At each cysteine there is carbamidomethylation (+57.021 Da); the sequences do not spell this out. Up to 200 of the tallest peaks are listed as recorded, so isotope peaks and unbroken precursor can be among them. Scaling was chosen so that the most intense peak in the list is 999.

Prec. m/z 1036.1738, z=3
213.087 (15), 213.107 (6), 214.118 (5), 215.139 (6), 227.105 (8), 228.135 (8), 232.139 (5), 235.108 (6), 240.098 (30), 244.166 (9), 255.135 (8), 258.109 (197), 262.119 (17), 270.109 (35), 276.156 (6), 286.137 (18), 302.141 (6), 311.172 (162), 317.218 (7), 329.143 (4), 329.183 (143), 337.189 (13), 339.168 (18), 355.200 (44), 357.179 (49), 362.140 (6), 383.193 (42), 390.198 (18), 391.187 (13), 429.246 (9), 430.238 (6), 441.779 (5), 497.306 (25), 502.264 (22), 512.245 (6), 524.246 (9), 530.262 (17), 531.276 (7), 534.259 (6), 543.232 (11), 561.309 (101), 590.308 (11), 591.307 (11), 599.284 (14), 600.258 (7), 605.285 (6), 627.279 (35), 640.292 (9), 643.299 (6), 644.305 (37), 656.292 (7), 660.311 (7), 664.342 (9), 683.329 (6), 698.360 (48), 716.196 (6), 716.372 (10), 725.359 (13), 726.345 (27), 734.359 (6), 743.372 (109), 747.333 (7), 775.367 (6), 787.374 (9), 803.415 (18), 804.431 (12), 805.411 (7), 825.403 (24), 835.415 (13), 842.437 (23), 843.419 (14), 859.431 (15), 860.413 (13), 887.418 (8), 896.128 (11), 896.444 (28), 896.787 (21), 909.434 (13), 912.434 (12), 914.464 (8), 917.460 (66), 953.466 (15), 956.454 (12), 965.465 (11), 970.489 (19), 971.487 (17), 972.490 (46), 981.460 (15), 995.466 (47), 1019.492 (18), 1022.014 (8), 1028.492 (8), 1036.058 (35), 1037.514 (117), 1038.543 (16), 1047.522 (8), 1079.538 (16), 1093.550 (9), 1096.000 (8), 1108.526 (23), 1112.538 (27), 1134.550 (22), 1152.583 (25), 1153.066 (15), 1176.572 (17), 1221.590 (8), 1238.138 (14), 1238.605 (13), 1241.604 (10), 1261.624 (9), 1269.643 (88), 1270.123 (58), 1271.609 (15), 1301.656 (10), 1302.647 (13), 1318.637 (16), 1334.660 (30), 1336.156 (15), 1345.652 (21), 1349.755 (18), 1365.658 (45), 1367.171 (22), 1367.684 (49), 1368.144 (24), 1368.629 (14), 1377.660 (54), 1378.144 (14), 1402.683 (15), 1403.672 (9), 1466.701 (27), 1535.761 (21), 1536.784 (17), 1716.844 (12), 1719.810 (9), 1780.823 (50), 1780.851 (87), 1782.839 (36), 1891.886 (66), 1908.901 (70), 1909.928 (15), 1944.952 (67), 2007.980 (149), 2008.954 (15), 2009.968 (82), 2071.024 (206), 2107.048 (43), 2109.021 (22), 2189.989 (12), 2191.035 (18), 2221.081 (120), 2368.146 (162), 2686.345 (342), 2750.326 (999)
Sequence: EAGVPDGLFNVVQGGAETGSLLCHHPM(ox)VAK (confident, 99%)
Mods: oxidation on M27
Elemental formula: C134H212N38O43S2
Theoretical neutral mass: 3105.5012 Da
Intensity explained: 58%
Cleavages seen: 17 of 29
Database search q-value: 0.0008
Protein match: 4-trimethylaminobutyraldehyde dehydrogenase A (aldh9a1a, Q7ZVB2)
Location: 212-241
Taxon: Danio rerio
Measured neutral mass: 3105.500 Da
Assigned peaks:
2750.326  y26
2686.345  y26-CH4SO
258.109  b3
2368.146  y22
2007.980  y19
329.183  a4
2221.081  y21
561.309  y5
1269.643  y24++
1780.851  y17
1908.901  y18
1891.886  y18-NH3
1367.684  y26-NH3++ M+1
357.179  b4
698.360  y6
995.466  y8
1365.658  y12
2107.048  y20
383.193  int. PDGL
644.305  int. PDGLFN
270.109  int. PDG
240.098  b3-H2O
1466.701  y13
497.306  y5-CH4SO
825.403  y15-NH3++
1108.526  y9
1367.171  y26-NH3++
339.168  b4-H2O
286.137  int. DGL
262.119  int. FN
530.262  int. PDGLF
1318.637  y25-NH3++
213.087  int. PD
725.359  y13-NH3++
835.415  y7
1716.844  y17-CH4SO
228.135  int. VQ
317.218  y3
683.329  y12++
214.118  int. NV

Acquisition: Taxon: Danio rerio. Sample details: material: regenerating mandible tissue. Protease used: trypsin. The peptides were measured on Q Exactive HF. Multiply charged fragments may be listed at their singly charged m/z, since the data were charge-deconvoluted.